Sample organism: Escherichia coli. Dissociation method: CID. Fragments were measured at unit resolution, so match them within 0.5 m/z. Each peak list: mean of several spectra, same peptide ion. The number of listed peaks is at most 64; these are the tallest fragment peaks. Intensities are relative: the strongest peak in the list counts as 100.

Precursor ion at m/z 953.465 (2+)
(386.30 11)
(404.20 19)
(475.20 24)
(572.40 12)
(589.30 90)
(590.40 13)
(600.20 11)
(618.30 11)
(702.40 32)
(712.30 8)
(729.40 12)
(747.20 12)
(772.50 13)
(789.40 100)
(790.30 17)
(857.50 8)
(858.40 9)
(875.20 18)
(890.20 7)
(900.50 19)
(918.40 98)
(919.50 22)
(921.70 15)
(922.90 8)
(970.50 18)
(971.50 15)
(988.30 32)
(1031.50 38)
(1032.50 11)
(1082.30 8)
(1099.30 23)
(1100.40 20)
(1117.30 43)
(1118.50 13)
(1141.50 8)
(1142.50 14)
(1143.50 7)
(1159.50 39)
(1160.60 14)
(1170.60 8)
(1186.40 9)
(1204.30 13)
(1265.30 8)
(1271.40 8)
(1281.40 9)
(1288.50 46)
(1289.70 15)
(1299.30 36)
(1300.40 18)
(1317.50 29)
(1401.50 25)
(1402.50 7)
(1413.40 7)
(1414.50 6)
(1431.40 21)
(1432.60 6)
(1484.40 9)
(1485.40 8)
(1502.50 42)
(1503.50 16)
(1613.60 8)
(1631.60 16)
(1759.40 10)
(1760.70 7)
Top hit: SANMTLEQLESLNAEQK [almost certain, 99%]
Elemental formula: C78H132N22O31S
Share of listed intensity explained: 76%
Bond coverage: 10 of 16
Protein: D-2-hydroxyglutarate dehydrogenase (ydiJ, P77748)
Fragment assignments: 475.20 y4, 589.30 y5 +N, 702.40 y6 +L, 789.40 y7 +S, 918.40 y8 +E, 1031.50 y9 +L, 1159.50 y10 +Q, 1288.50 y11 +E, 1401.50 y12 +L, 618.30 b6, 747.20 b7 +E, 875.20 b8 +Q, 988.30 b9 +L, 1117.30 b10 +E, 1204.30 b11 +S, 1317.50 b12 +L, 1431.40 b13 +N, 1631.60 b15 +AE, 1141.50 y10-H2O, 1142.50 y10-NH3, 1271.40 y11-NH3, 600.20 b6-H2O, 857.50 b8-H2O, 1099.30 b10-H2O, 1186.40 b11-H2O, 1413.40 b13-H2O, 1613.60 b15-H2O, 404.20 y3 or b4, 1502.50 y13 or b14, 590.40 y5 M+1, 790.30 y7 M+1, 919.50 y8 M+1, 1032.50 y9 M+1, 1118.50 b10 M+1, 1143.50 y10-NH3 M+1, 1160.60 y10 M+1, 1289.70 y11 M+1, 1402.50 y12 M+1, 1432.60 b13 M+1